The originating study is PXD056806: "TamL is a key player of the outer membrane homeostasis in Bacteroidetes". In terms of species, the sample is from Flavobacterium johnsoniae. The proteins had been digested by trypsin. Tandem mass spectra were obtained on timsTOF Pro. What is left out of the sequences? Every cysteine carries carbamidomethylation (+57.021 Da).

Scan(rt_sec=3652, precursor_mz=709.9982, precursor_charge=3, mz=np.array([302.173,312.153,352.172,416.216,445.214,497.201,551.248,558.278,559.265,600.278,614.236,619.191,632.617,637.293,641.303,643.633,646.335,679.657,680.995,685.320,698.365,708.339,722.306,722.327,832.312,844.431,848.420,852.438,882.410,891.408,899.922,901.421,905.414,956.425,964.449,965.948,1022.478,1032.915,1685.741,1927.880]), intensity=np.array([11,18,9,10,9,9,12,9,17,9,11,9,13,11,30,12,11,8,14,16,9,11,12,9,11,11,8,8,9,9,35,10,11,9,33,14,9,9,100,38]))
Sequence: SLELNQYYGHSQNNFWK (fairly confident)
Mods: none | Elemental formula: C97H134N26O29 | Calculated mass: 2126.9810 Da | Matched intensity: 48% | Cleavages seen: 7 of 16 | Precursor neutral mass: 2126.973 Da | Stretches of unproven order: N5-Q6, G9-K17
Identified fragments: 302.17 [a3] | 312.15 [b3-H2O] | 559.27 [y9++] | 681.00 [y16+++] | 722.33 [y11++] | 848.42 [b7] | 891.41 [y14-NH3++] | 899.92 [y14++] | 964.45 [y15++] | 1685.74 [y13] | 1927.88 [y15]